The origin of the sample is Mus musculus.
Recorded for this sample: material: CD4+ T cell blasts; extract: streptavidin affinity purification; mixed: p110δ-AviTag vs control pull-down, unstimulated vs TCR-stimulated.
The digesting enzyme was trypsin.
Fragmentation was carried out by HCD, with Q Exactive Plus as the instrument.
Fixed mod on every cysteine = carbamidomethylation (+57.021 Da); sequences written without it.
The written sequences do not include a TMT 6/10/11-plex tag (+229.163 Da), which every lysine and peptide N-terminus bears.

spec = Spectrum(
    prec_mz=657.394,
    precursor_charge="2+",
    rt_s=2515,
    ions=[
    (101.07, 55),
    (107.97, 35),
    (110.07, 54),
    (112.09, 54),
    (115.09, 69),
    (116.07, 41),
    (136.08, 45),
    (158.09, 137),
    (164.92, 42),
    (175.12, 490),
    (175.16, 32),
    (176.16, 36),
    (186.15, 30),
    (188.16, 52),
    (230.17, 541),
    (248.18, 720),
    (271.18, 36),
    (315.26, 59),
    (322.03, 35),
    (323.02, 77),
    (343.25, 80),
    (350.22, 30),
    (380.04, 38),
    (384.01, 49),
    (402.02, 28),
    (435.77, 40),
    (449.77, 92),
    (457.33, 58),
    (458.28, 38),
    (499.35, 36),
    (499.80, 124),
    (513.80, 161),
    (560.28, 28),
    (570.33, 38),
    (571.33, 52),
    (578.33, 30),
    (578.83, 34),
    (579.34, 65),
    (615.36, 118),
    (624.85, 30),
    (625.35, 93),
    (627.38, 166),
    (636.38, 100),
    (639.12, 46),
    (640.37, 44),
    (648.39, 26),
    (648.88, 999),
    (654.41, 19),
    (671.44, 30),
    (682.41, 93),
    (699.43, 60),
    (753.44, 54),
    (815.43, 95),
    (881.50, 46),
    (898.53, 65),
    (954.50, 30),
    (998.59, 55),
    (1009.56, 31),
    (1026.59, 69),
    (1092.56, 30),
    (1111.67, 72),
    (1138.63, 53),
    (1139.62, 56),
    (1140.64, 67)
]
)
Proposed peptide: LRAEAQQLR (confidence 0.99)
Calculated monoisotopic mass: 1312.7778 Da
Cleavages seen: 6 of 8
Source protein: Hsp90 co-chaperone Cdc37 (Cdc37, Q61081)
Position in protein: 85-93
Precursor neutral mass: 1312.773 Da
Matched peaks:
immonium Q: 101.07
immonium R-NH3: 112.09
y(1)-NH3+: 158.09
y(1)+: 175.12
tag ion: 230.17
y(2)-NH3+: 271.18
a(1)+: 315.26
b(1)+: 343.25
b(4)++: 350.22
b(6)++: 449.77
b(2)+: 499.35
b(7)++: 513.80
b(8)++: 570.33
y(5)+: 615.36
parent-H2O++: 648.39
parent-NH3++: 648.88
a(4)+: 671.44
b(4)-NH3+: 682.41
b(4)+: 699.43
b(5)-NH3+: 753.44
y(7)+: 815.43
b(6)-NH3+: 881.50
b(6)+: 898.53
y(8)-NH3+: 954.50
a(7)+: 998.59
b(7)-NH3+: 1009.56
b(7)+: 1026.59